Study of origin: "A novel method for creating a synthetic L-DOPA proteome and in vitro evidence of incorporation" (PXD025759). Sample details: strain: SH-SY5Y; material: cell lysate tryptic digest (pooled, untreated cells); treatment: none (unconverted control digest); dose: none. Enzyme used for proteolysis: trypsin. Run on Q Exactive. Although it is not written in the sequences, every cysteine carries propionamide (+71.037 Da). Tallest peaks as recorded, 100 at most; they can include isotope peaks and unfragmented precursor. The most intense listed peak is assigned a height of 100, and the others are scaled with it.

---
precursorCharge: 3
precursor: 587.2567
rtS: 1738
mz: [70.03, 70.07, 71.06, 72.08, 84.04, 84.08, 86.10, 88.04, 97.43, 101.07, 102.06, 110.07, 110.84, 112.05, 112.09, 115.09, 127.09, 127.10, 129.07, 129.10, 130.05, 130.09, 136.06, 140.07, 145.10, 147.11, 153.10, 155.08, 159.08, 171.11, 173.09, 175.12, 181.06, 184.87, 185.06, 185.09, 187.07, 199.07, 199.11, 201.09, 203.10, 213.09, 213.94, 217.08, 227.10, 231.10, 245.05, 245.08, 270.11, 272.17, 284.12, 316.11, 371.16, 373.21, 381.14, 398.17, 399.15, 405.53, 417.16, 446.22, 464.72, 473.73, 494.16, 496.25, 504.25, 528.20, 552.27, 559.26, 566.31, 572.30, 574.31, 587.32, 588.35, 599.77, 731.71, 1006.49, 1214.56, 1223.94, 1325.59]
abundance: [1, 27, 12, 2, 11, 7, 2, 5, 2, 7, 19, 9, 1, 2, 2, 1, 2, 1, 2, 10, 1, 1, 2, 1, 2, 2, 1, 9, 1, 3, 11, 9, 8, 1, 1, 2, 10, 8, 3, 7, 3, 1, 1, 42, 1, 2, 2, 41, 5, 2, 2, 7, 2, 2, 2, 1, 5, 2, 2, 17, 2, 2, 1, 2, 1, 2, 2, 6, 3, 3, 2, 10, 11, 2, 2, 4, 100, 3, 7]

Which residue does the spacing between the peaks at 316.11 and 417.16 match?
The step is 101.05; threonine (T) has residue mass 101.05 and matches it.

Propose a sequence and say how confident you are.
DEATEPGDQENKPCR - 99%

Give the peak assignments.
m/z 1214.56: y10
m/z 217.08: a2
m/z 245.08: b2
m/z 70.07: P immonium
m/z 102.06: E immonium
m/z 446.22: y3
m/z 84.04: E-H2O immonium
m/z 173.09: int(AT)
m/z 175.12: y1
m/z 155.08: int(PG)
m/z 84.08: K-NH3 immonium
m/z 1325.59: y11-H2O
m/z 201.09: int(EA)
m/z 316.11: b3
m/z 101.07: Q immonium
m/z 559.26: y9++
m/z 399.15: b4-H2O
m/z 270.11: int(PGD)
m/z 88.04: a1
m/z 199.11: int(EP-CO)
m/z 203.10: int(TE-CO)
m/z 231.10: int(TE)
m/z 284.12: int(EPG)
m/z 112.09: R-NH3 immonium
m/z 417.16: b4
m/z 574.31: y4
m/z 127.09: int(PG-CO)
m/z 528.20: b5-H2O
m/z 145.10: int(AT-CO)
m/z 464.72: y7-NH3++
m/z 213.09: int(TE-H2O)
m/z 227.10: int(EP)
m/z 398.17: int(PGDQ)

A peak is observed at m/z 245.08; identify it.
m/z 245.08 corresponds to b2, i.e. the first 2 residues (DE), charge 1+.

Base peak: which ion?
m/z 1214.56 is y10: the last 10 residues (PGDQENKPCR), charge 1+.